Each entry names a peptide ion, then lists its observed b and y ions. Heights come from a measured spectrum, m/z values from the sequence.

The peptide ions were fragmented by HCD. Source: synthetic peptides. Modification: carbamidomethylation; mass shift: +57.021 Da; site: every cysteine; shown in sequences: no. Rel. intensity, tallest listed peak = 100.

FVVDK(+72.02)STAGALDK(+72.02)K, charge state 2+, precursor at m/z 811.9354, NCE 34
147.113	100	y1
247.144	44	b2
346.213	5	b3
347.229	39	y2
438.245	6	y8++
461.239	8	b4
462.256	17	y3
524.769	7	b10++
581.819	6	y10++
646.377	10	y5
703.398	40	y6
774.436	14	y7
875.483	23	y8
962.515	43	y9
1048.531	36	b10
1161.615	23	b11
1162.631	27	y10
1277.658	19	y11
1376.727	21	y12

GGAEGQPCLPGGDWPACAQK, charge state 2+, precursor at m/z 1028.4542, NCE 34
147.113	11	y1
186.087	25	b3
315.130	23	b4
346.208	9	y3
506.239	12	y4
674.329	79	y6
778.853	8	y14++
860.408	44	y7
1032.457	7	y9
1089.478	9	y10
1186.531	100	y11
1299.615	14	y12
1556.698	36	y14

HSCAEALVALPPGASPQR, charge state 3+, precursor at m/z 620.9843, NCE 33
175.119	9	y1
225.098	2	b2
328.626	7	b6++
356.690	22	y7++
385.129	1	b3
385.169	16	b7++
400.230	2	y3
405.217	58	y8++
434.703	11	b8++
456.166	1	b4
470.221	2	b9++
487.262	2	y4
558.299	3	y5
585.209	5	b5
615.321	9	y6
656.246	27	b6
712.374	38	y7
769.330	47	b7
809.426	100	y8
868.398	19	b8
922.510	4	y9
939.435	35	b9
993.548	5	y10
1052.519	9	b10

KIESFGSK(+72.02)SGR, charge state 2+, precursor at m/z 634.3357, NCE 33
175.119	4	y1
232.140	2	y2
242.186	7	b2
319.172	4	y3
371.229	6	b3
405.709	1	y7++
449.225	1	y8++
458.261	1	b4
519.289	3	y4
570.288	1	y10++
605.329	3	b5
606.321	5	y5
662.351	1	b6
663.342	27	y6
749.383	1	b7
810.410	19	y7
897.442	45	y8
949.499	1	b8
1026.485	100	y9
1093.552	1	b10
1139.569	41	y10

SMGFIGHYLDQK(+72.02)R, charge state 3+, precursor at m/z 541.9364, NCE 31
175.119	14	y1
219.080	31	b2
276.101	11	b3
375.235	7	y2
423.170	1	b4
503.294	22	y3
503.744	1	b9++
516.267	27	y7++
544.778	37	y8++
593.275	1	b6
601.320	25	y9++
618.321	22	y4
625.287	1	b11++
674.854	6	y10++
703.365	100	y11++
730.334	1	b7
731.405	35	y5
768.885	3	y12++
893.397	1	b8
894.468	54	y6
1031.527	11	y7
1088.548	25	y8
1201.632	3	y9

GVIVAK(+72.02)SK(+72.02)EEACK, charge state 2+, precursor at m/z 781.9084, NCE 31
147.113	24	y1
157.097	26	b2
270.181	100	b3
369.250	19	b4
418.695	1	y6++
440.287	7	b5
640.403	4	b6
708.856	1	b12++
923.414	1	y7
927.551	1	b8
1056.594	1	b9
1256.673	1	b11

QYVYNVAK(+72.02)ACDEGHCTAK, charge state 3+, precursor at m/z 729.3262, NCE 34
147.113	76	y1
218.150	56	y2
292.129	100	b2
319.198	42	y3
337.158	11	y6++
391.198	68	b3
668.304	14	b5
673.309	65	y6
816.859	41	y14++
1632.710	15	y14

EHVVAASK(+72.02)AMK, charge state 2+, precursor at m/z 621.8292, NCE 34
147.113	9	y1
267.109	100	b2
278.153	7	y2
349.190	13	y3
366.177	61	b3
439.244	1	y8++
465.246	7	b4
483.256	2	b9++
536.283	4	b5
549.307	8	y4
557.308	8	y10++
607.320	4	b6
636.339	14	y5
694.352	1	b7
707.376	24	y6
778.413	53	y7
877.481	86	y8
894.468	2	b8
965.505	4	b9
976.550	59	y9
1096.546	1	b10